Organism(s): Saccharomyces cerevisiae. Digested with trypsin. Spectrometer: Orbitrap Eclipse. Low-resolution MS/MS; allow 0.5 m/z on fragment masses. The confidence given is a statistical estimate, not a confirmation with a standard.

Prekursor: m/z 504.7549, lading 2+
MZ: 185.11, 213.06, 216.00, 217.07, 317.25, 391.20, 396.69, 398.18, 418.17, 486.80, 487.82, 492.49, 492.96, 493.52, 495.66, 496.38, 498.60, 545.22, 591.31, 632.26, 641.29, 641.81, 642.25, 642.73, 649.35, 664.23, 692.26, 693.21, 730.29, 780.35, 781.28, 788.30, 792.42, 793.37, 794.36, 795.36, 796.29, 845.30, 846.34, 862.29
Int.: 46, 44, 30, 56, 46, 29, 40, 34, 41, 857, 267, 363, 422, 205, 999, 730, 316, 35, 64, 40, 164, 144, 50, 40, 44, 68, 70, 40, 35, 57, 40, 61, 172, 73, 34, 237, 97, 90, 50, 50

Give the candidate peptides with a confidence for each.
DTGAM(ox)VTGLK
How sure: 99%

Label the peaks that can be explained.
217.07: b2, 317.25: y3, 396.69: y8(2+), 418.17: y4, 495.66: precursor-H2O(2+), 591.31: b6, 692.26: b7, 693.21: b7 iso1, 792.42: y8, 793.37: y8 iso1, 862.29: b9

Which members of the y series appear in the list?
y3, y4 and y8.

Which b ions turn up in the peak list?
b2, b6, b7 and b9.

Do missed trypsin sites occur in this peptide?
Count: 0.

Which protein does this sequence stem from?
General transcription and DNA repair factor IIH helicase/translocase subunit XPB/SSL2 (SSL2, Q00578), residues 55 to 64.